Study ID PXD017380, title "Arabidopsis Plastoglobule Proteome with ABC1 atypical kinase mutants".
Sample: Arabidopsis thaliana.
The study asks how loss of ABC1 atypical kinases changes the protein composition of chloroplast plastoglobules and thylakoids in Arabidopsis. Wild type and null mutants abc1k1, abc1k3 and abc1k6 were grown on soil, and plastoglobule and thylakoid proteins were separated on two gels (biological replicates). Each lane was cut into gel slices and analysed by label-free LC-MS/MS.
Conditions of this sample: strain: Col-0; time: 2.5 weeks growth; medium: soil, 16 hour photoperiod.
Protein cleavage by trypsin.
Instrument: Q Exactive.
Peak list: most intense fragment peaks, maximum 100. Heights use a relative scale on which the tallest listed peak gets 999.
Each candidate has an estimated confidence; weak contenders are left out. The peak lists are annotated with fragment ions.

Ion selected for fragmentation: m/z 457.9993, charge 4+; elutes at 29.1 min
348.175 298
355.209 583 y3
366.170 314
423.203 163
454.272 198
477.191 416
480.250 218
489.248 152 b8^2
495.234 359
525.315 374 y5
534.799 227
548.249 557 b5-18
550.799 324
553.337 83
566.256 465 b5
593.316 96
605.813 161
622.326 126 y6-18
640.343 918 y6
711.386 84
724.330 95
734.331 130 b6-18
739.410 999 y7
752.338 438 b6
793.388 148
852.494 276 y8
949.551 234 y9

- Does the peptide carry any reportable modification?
  Negative.

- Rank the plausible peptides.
  EHVEAWKPIVDAVHAK
Match confidence: near certain